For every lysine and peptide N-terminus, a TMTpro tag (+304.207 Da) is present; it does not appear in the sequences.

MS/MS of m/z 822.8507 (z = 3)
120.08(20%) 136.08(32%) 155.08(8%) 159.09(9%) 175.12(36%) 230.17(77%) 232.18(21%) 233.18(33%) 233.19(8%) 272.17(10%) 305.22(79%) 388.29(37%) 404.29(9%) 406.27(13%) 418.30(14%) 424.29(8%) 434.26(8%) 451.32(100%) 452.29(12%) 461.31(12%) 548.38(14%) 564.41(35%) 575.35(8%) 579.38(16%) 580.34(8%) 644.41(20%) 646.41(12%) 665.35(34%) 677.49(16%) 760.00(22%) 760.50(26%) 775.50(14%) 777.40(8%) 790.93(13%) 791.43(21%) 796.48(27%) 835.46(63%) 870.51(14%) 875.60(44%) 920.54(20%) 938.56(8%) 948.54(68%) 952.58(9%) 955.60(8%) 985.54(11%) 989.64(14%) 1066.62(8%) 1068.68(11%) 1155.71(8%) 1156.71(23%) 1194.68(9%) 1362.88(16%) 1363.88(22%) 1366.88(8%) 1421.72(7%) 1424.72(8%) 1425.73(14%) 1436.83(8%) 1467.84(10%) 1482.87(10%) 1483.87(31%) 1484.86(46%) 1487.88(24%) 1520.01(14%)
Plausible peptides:
#1 TGSDLGIPKNPTIIK	firm, 99%
Mods: only the fixed ones
Formula: C93[13C]21H195N21[15N]6O31
Precursor mass error: +10.7 ppm
Intensity explained: 43%
Taxon: Mus musculus
Residues the ladder does not order: G2-D4, L5-G6, P8-K9, P11-T12
Labelled peaks: {"y1 +K": 451.32, "y2 +I": 564.41, "y3 +I": 677.49, "y5 +PT": 875.60, "y6 +N": 989.64, "y8²⁺ +PK": 760.00, "b1 +T": 406.27, "b4 +GSD": 665.35, "b6 +LG": 835.46, "b7 +I": 948.54, "b10²⁺ +PKN": 796.48, "a7": 920.54, "PKN internal": 644.41, "PKNPTI internal": 955.60, "cleaved tag": 305.22, "y8²⁺ isotope": 760.50}

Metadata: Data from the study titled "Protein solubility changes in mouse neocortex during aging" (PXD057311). Sample species: Mus musculus. Recorded for this sample: run type: fraction series; material: neocortex; fraction: basic pH fraction 20. Proteolytic enzyme: trypsin. Spectra from Orbitrap Exploris 480, fragmentation method HCD.